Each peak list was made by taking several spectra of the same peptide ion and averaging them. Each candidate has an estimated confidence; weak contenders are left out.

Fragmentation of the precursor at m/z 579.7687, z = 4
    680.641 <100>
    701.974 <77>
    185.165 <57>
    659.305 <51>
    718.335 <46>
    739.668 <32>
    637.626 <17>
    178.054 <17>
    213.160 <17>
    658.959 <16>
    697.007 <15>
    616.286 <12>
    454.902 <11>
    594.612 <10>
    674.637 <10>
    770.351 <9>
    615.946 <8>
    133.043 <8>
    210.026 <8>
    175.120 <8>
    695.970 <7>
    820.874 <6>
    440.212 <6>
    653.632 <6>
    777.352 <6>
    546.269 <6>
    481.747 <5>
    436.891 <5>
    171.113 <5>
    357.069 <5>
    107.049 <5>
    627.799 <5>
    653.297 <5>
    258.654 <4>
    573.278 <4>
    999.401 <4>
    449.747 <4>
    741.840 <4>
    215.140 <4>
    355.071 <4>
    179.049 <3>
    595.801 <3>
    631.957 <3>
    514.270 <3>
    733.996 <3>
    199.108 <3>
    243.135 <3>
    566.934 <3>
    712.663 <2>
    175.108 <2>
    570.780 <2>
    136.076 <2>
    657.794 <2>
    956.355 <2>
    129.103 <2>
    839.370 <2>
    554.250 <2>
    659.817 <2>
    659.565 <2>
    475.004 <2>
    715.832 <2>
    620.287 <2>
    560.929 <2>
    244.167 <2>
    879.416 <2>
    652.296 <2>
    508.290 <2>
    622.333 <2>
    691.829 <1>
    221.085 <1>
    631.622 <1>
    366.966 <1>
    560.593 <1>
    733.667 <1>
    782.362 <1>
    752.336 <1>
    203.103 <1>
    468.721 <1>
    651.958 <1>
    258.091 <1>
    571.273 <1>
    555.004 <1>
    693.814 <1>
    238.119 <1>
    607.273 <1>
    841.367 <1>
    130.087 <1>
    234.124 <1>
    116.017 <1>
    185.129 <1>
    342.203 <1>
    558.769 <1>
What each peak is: imm. C(cam) at 133.043, imm. Y at 136.076, y1 at 175.120, a2 at 185.165, b2 at 213.160, y4++ at 258.654, b3 at 342.203, y8-CH4SO++ at 449.747, y8++ at 481.747, y9-CH4SO++ at 514.270, y9++ at 546.269, y17++++ at 555.004, y13+++ at 566.934, y10-CH4SO++ at 595.801, y14+++ at 615.946, y14+++ 13C at 616.286, y10++ at 627.799, y15+++ at 658.959, y11++ at 691.829, y16+++ at 701.974, y17+++ at 739.668
Suggested sequence: VLEEM[Oxidation]RC[Carbamidomethyl]QYEAM[Oxidation]VEANRR
Confidence in the match: 0.99
Other contenders: none
PTMs: oxidation on M5, carbamidomethylation on C7 and oxidation on M12
Molecular formula: C93H154N30O33S3
Theoretical neutral mass: 2315.0457 Da
Intensity explained: 38%
Bond coverage: 11 of 17
Organism: Homo sapiens

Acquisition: The biological source of the sample is Homo sapiens. Peptide fragmentation: HCD.